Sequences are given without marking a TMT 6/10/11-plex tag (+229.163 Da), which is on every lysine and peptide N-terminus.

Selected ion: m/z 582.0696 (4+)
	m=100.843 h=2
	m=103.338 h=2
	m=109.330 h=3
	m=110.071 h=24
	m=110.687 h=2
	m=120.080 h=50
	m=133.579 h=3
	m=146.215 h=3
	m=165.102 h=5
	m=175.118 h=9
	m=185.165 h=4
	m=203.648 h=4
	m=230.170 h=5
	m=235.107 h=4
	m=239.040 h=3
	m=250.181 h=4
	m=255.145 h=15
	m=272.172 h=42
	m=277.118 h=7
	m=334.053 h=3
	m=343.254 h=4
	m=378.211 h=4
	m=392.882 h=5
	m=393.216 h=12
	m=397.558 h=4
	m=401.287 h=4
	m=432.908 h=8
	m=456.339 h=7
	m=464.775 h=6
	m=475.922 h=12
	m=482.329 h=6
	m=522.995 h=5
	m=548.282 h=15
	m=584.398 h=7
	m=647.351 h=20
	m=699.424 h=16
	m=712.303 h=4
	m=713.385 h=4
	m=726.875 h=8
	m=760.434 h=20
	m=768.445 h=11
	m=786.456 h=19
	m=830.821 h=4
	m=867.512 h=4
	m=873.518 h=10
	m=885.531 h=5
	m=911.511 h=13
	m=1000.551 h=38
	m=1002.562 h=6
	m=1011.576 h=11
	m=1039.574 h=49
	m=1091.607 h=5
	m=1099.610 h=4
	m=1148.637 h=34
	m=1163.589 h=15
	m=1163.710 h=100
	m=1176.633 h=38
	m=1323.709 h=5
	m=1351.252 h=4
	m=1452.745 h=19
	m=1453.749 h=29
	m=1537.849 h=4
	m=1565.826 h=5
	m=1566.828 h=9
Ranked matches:
* LRPGEEQHFELLVFEPR, firm, 99%
Molecular formula: C104[13C]4H166N27[15N]O29
Monoisotopic mass: 2324.2480 Da
Precursor mass error: +0.6 ppm
Protein match: Integrin beta (ITGB4, A0A8C0M6I2)
Residues: 110-126
Observed mass: 2324.249 Da
Order not fixed by the main ion series: P3-E6, F14-E15
Ion assignments:
	m=100.843 h=2 <n/a>
	m=103.338 h=2 <n/a>
	m=109.330 h=3 <n/a>
	m=110.071 h=24 <imm(H)>
	m=110.687 h=2 <n/a>
	m=120.080 h=50 <imm(F)>
	m=133.579 h=3 <n/a>
	m=146.215 h=3 <n/a>
	m=165.102 h=5 <n/a>
	m=175.118 h=9 <y1>
	m=185.165 h=4 <n/a>
	m=203.648 h=4 <n/a>
	m=230.170 h=5 <tag ion>
	m=235.107 h=4 <n/a>
	m=239.040 h=3 <n/a>
	m=250.181 h=4 <b2++>
	m=255.145 h=15 <y2-NH3>
	m=272.172 h=42 <y2>
	m=277.118 h=7 <internal FE>
	m=334.053 h=3 <n/a>
	m=343.254 h=4 <b1>
	m=378.211 h=4 <n/a>
	m=392.882 h=5 <b8+++>
	m=393.216 h=12 <n/a>
	m=397.558 h=4 <n/a>
	m=401.287 h=4 <n/a>
	m=432.908 h=8 <n/a>
	m=456.339 h=7 <n/a>
	m=464.775 h=6 <n/a>
	m=475.922 h=12 <n/a>
	m=482.329 h=6 <b2-NH3>
	m=522.995 h=5 <n/a>
	m=548.282 h=15 <y4>
	m=584.398 h=7 <n/a>
	m=647.351 h=20 <y5>
	m=699.424 h=16 <n/a>
	m=712.303 h=4 <n/a>
	m=713.385 h=4 <n/a>
	m=726.875 h=8 <b10++>
	m=760.434 h=20 <y6>
	m=768.445 h=11 <n/a>
	m=786.456 h=19 <n/a>
	m=830.821 h=4 <n/a>
	m=867.512 h=4 <n/a>
	m=873.518 h=10 <y7>
	m=885.531 h=5 <n/a>
	m=911.511 h=13 <b6>
	m=1000.551 h=38 <n/a>
	m=1002.562 h=6 <y8>
	m=1011.576 h=11 <a7>
	m=1039.574 h=49 <b7>
	m=1091.607 h=5 <n/a>
	m=1099.610 h=4 <n/a>
	m=1148.637 h=34 <a8>
	m=1163.589 h=15 <n/a>
	m=1163.710 h=100 <n/a>
	m=1176.633 h=38 <b8>
	m=1323.709 h=5 <b9>
	m=1351.252 h=4 <n/a>
	m=1452.745 h=19 <b10>
	m=1453.749 h=29 <b10 13C>
	m=1537.849 h=4 <n/a>
	m=1565.826 h=5 <b11>
	m=1566.828 h=9 <b11 13C>

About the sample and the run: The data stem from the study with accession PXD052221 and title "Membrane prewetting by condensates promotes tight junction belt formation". The sample was taken from Canis lupus familiaris. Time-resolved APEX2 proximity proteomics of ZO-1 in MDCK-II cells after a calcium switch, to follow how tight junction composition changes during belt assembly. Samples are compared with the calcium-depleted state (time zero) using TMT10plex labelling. Conditions of this sample: strain: MDCK-II. Peptides were produced with trypsin as the protease. Tandem mass spectra were obtained on Orbitrap Fusion Lumos.